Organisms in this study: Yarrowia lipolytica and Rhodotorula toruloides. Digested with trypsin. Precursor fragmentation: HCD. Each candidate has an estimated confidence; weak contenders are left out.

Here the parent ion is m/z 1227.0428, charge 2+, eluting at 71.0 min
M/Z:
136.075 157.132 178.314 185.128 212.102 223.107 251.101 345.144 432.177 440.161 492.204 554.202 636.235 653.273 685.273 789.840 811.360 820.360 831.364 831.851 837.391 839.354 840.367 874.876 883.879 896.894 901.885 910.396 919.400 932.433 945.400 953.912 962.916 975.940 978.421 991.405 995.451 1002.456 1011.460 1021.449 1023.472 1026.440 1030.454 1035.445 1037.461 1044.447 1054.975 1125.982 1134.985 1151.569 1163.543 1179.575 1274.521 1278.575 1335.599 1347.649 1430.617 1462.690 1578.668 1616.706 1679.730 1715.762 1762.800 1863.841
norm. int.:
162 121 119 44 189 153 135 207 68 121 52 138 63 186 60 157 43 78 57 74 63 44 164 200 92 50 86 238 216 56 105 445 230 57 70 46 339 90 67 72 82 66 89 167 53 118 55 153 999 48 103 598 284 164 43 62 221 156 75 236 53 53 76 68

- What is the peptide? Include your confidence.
  ALPNC[+125.0477]NVWRPADGNETSASYY - near certain, 99%

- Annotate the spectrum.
  136.075 (imm(Y)); 157.132 (a2); 185.128 (b2); 212.102 (int(PN)); 223.107 (int(SY-CO)); 251.101 (int(SY)); 345.144 (y2); 432.177 (y3); 440.161 (int(PNC[+125.0477])); 554.202 (int(PNC[+125.0477]N)); 653.273 (int(PNC[+125.0477]NV)); 820.360 (b7-NH3); 837.391 (b7); 839.354 (int(PNC[+125.0477]NVW)); 932.433 (b16++); 975.940 (b17++); 991.405 (y9); 1002.456 (b18-H2O++); 1011.460 (b18++); 1023.472 (b8); 1054.975 (b19++); 1125.982 (y19-H2O++); 1134.985 (y19++); 1179.575 (b9); 1274.521 (y12); 1347.649 (b11); 1430.617 (y13); 1462.690 (b12); 1616.706 (y14); 1715.762 (y15); 1762.800 (b15); 1863.841 (b16)